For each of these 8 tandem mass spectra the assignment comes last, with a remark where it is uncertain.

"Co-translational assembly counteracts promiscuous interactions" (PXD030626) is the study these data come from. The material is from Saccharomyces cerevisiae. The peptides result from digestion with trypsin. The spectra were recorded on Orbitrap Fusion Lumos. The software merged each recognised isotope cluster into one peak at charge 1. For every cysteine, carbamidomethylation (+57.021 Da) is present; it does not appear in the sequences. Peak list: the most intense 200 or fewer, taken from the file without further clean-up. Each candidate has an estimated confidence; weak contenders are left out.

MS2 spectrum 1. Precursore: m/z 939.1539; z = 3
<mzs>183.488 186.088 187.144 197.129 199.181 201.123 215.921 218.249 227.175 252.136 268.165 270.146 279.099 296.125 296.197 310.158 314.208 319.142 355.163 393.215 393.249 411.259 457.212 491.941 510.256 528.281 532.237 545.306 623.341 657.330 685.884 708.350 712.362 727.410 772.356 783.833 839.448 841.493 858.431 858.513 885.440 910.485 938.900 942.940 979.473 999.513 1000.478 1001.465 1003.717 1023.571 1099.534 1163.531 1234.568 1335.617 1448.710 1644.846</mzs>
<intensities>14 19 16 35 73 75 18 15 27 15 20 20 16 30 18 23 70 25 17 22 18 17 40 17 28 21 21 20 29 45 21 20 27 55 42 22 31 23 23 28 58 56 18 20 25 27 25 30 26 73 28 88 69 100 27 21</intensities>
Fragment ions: y(3) +M[+15.9949]YK = 457.212 | y(5) +SI = 657.330 | y(6) +D = 772.356 | y(7) +L = 885.440 | y(9) +YD = 1163.531 | y(10) +A = 1234.568 | y(11) +T = 1335.617 | y(12) +L = 1448.710 | y(17)^2+ = 979.473 | b(2) +SI = 201.123 | b(3) +I = 314.208 | b(8) = 858.513 | y(3)-CH4SO = 393.215 | y(9)-CH4SO = 1099.534 | b(3)-H2O = 296.197 | b(7)-H2O = 727.410 | internal-PV = 197.129 | internal-II-CO = 199.181 | internal-II = 227.175 | internal-YD = 279.099 | internal-NGF = 319.142 | internal-PVLT = 411.259 | internal-PSEPV = 510.256 | internal-PSEPVL = 623.341
Top candidate: SIILNGFIPSEPVLTAYDLDSIM[+15.9949]YK - 99%
Chemical formula: C130H203N27O40S; Protein's organism: Saccharomyces cerevisiae; Observed mass: 2814.440 Da

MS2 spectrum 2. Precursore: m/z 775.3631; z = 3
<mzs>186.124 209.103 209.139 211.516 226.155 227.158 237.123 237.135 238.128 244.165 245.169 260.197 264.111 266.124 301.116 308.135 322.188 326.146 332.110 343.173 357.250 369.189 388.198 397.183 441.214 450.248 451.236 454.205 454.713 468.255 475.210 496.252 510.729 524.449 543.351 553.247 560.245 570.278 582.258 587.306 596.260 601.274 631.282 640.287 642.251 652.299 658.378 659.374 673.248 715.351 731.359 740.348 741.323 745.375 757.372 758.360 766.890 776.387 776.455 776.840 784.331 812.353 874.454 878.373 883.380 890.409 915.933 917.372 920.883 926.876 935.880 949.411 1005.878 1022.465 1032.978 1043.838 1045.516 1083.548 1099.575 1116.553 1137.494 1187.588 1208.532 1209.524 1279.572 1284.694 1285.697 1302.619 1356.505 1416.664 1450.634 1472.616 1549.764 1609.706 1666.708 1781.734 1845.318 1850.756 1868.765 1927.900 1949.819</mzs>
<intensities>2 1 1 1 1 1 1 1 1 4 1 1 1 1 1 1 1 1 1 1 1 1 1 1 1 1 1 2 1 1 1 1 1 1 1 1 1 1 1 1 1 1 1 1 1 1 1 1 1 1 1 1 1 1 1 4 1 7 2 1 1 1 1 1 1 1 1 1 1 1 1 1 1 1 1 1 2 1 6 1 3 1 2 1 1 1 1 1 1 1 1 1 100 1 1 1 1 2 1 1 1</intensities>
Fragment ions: y(2) +PK = 244.165 | y(3) +L = 357.250 | y(5) +SV = 543.351 | y(6) +D = 658.378 | y(8) +TD = 874.454 | y(10) +GN = 1045.516 | y(11) +A = 1116.553 | y(12) +A = 1187.588 | y(13) +D = 1302.619 | y(14) +N = 1416.664 | y(19) = 1927.900 | y(20)^2+ +H = 1032.978 | b(4) = 397.183 | b(5) +V = 496.252 | b(9)^2+ = 454.713 | b(10) +N = 1022.465 | b(11) +D = 1137.494 | b(12) +A = 1208.532 | b(13) +A = 1279.572 | b(13)^2+ = 640.287 | b(15) +GN = 1450.634 | b(17) +TD = 1666.708 | b(18) +D = 1781.734 | b(19) +S = 1868.765 | y(2)-H2O = 226.155 | b(7)-H2O = 652.299 | b(9)-H2O = 890.409 | b(11)-H2O^2+ = 560.245 | b(12)-NH3^2+ = 596.260 | b(13)-H2O^2+ = 631.282 | b(19)-H2O = 1850.756 | b(20)-H2O = 1949.819 | a(4) = 369.189 | a(5) = 468.255 | y(2)-H2O isotope = 227.158 | y(2) isotope = 245.169
Top candidate: STAHVSSTHNDAAGNTDDSVLPK - 90%
Chemical formula: C94H150N30O39; Protein's organism: Saccharomyces cerevisiae; Observed mass: 2323.067 Da

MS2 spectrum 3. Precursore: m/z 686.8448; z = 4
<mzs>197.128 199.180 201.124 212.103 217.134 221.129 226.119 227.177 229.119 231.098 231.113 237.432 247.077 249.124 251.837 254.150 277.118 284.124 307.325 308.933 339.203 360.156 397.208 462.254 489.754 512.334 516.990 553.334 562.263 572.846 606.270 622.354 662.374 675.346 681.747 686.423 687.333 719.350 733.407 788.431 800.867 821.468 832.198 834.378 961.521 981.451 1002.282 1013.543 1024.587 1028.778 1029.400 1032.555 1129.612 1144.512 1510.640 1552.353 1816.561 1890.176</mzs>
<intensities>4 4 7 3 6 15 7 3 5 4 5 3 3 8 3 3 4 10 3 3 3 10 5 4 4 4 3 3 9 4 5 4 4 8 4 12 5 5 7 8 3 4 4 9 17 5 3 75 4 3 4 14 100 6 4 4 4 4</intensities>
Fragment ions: y(4) = 562.263 | y(5) +L = 675.346 | y(6) +I = 788.431 | y(8) +PQ = 1013.543 | b(2) +FT = 249.124 | b(2)-H2O = 231.113 | b(3)-H2O = 360.156 | b(14)-H2O^2+ = 800.867 | a(2) = 221.129 | internal-LPQ = 339.203
Top candidate: FTEFAAEIEHDVQTLPQILYHDK - 60%
Observed mass: 2743.350 Da

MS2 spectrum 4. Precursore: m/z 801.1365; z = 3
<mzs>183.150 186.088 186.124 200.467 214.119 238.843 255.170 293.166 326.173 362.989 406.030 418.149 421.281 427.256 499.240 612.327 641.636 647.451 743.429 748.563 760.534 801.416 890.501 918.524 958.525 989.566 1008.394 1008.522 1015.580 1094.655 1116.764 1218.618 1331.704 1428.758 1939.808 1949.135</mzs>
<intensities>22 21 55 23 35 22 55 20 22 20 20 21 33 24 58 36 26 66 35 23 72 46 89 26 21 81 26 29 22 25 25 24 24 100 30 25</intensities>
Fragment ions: y(8) = 918.524 | y(9) +A = 989.566 | y(11) +DN = 1218.618 | y(12) +L = 1331.704 | y(13) +P = 1428.758 | y(20)^2+ = 1094.655 | b(2) +NV = 214.119 | b(3)-H2O = 293.166 | a(2) = 186.124 | internal-PLD = 326.173 | internal-PPIL = 421.281 | internal-PPILII = 647.451
Top candidate: NVPPILIILPLDNATLTELVDK - 90%
Chemical formula: C111H189N25O33; Protein's organism: Saccharomyces cerevisiae; Observed mass: 2400.388 Da

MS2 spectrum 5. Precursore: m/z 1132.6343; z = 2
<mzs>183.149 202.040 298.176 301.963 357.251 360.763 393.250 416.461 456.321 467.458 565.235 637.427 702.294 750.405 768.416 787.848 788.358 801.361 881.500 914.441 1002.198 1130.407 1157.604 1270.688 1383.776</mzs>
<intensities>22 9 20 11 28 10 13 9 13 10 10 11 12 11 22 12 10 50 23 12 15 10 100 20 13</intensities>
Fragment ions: y(3) +PIK = 357.251 | y(4) +V = 456.321 | y(10) = 1157.604 | y(11) +I = 1270.688 | y(12) +L = 1383.776 | b(7) = 768.416 | b(8) +I = 881.500 | b(7)-H2O = 750.405 | internal-PIS = 298.176 | internal-PISLIL = 637.427 | internal-PGETMW = 702.294
Top candidate: ELDPISLILIPGETMWVPIK - 90%
Chemical formula: C107H174N22O29S; Protein's organism: Saccharomyces cerevisiae; Observed mass: 2263.254 Da

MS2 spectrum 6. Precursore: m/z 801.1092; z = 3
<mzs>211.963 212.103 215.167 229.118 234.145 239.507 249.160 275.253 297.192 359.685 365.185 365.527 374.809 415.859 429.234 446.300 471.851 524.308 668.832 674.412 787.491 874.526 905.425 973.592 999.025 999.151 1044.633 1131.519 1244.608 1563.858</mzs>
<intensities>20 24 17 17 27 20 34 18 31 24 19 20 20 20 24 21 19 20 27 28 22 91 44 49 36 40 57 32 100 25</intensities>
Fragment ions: y(2) +SK = 234.145 | y(4) +IV = 446.300 | y(6) +LD = 674.412 | y(7) +L = 787.491 | y(8) +S = 874.526 | y(9) +V = 973.592 | y(10) +A = 1044.633 | b(8) = 905.425 | b(10) +PE = 1131.519 | b(11) +L = 1244.608 | a(2) = 249.160 | internal-LD = 229.118 | internal-SLLD = 429.234 | internal-PELIA = 524.308
Top candidate: YIAEEGIEPELIAVSLLDIVSK - 90%
Chemical formula: C110H181N23O36; Protein's organism: Saccharomyces cerevisiae; Observed mass: 2400.306 Da

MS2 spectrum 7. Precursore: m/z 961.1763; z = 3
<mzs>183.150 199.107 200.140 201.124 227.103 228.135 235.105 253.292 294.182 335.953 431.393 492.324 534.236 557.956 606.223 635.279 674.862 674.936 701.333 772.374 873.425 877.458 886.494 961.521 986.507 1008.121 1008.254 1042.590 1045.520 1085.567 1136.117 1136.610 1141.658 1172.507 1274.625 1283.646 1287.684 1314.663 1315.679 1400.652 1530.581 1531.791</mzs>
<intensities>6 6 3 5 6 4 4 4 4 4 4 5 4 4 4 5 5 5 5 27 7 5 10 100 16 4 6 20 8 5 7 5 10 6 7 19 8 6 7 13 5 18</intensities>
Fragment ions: y(8) = 886.494 | y(10) +GV = 1042.590 | y(11) +V = 1141.658 | b(2) +IS = 201.124 | b(13) = 1400.652 | b(11)-H2O = 1172.507
Top candidate: ISDLSTNNEDTPLIVQVGVNNVADLLK - 60%
Observed mass: 2880.507 Da

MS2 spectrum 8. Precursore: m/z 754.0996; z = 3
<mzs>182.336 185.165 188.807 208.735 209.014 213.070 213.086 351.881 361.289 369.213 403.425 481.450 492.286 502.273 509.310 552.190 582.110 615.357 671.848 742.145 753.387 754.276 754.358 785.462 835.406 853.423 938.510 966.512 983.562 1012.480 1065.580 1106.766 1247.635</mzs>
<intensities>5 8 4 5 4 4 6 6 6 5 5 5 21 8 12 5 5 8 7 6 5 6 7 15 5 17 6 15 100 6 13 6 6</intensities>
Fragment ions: y(5) = 502.273 | y(6) +L = 615.357 | y(8) +GL = 785.462 | y(10) +PT = 983.562 | y(10)^2+ = 492.286 | b(10) = 1065.580 | a(2) = 185.165 | internal-PTGL = 369.213
Top candidate: IVPVFTGFFGLVPTGLLNGVGR - 60%
Observed mass: 2259.277 Da